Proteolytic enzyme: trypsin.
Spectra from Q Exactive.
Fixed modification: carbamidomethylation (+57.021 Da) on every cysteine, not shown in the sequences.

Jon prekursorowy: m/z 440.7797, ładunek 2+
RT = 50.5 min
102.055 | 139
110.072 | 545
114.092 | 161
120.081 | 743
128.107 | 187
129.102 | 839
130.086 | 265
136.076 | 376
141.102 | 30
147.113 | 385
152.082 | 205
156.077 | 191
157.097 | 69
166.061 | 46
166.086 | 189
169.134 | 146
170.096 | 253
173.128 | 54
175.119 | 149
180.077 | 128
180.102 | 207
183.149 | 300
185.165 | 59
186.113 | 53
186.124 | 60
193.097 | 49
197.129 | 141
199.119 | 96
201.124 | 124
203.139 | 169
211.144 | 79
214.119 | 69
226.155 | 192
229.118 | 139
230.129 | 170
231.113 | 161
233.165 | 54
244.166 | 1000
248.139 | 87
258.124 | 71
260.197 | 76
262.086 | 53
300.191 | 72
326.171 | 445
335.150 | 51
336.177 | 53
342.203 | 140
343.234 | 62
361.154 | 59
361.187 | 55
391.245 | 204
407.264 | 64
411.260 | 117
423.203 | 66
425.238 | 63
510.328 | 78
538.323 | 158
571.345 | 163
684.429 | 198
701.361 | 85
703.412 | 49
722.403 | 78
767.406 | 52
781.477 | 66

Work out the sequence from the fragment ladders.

The uncharged mass of the precursor at m/z 440.7797 (2+) is 879.545 Da.

y series from the C-terminal end, starting value H2O + H+ (19.018):
y1 147.113: +128.095 = K
y2 244.166: +97.053 = P
y3 343.234: +99.068 = V
y5 571.345: +228.111 = maybe D + L/I, or E + V, or M + P; order not shown
y6 684.429: +113.084 = L/I
y7 781.477: +97.048 = P
Mass difference, last y ion to MH+: 99.08 = V

b series, reading in from the N-terminus, initial value a proton (1.007):
b2 197.129: +196.122 = maybe P + V; order not shown
b4 425.238: +228.109 = maybe D + L/I, or E + V, or M + P; order not shown
b5 538.323: +113.085 = L/I
Gap between the last b ion and the whole peptide (MH+, less water): 324.22 = a stretch of undetermined residues

Across the two ladders, b 425.238 to the complement of y 571.345: 115.02 = D

Peptide: VPLDLVPK | calculated mass: 879.543 Da. The ladders do not distinguish L from I.

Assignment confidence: 99%
What each peak is:
y(1) 147.113
y(2) 244.166
y(3) 343.234
y(5) 571.345
y(6) 684.429
y(7) 781.477
y(7)^2 391.245
b(2) 197.129
b(4) 425.238
b(5) 538.323
y(1)-H2O 129.102
y(1)-NH3 130.086
y(2)-H2O 226.155
a(2) 169.134
a(5) 510.328
PLD internal 326.171
LDL internal 342.203